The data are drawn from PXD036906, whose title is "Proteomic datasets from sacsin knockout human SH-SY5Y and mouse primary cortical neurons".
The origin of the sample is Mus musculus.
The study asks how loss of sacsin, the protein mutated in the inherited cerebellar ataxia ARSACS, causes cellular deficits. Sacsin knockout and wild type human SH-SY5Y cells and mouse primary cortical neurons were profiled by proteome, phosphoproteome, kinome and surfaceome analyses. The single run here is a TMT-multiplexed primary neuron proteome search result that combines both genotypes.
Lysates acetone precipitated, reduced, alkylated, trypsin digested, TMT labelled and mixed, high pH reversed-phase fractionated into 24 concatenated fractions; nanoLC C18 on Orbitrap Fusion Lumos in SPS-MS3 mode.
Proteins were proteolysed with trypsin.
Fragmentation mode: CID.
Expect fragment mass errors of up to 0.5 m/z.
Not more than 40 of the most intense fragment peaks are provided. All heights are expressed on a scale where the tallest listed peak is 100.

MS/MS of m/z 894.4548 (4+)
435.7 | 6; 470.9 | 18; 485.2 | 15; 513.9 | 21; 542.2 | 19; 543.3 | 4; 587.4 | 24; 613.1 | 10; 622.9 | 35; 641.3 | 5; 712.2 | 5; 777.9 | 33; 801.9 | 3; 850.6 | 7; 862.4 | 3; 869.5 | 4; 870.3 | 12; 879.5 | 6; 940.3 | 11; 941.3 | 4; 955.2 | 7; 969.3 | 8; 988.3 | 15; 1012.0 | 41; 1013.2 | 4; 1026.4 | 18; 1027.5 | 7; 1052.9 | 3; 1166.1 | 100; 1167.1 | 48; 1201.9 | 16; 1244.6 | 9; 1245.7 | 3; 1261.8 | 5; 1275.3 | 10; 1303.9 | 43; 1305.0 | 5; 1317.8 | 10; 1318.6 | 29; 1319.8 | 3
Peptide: (tmt)-VQALNDVGFAPEPAAVMGHSGEDLPMVAPGNVR - 90%
Modified residues: a TMT 6/10/11-plex tag on the N-terminus
Molecular formula: C153[13C]4H249N42[15N]O48S2
Theoretical neutral mass: 3573.7911 Da
Explained intensity: 73%
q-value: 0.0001
Protein's organism: Mus musculus
Observed mass: 3573.790 Da
Fragment matches:
y9²⁺	470.9
b7²⁺	485.2
b8²⁺	513.9
y5	542.2
y5 M+1	543.3
b9²⁺	587.4
y6	613.1
b10²⁺ or y18³⁺	622.9
b4	641.3
y7	712.2
y23³⁺	777.9
y26³⁺	869.5
b6	870.3
y9	940.3
y9 M+1	941.3
b8	1026.4
b8 M+1	1027.5
y21²⁺	1052.9
y23²⁺	1166.1
y24²⁺	1201.9
b10	1244.6
b10 M+1	1245.7
y25²⁺	1275.3
y26²⁺	1303.9
b24²⁺	1318.6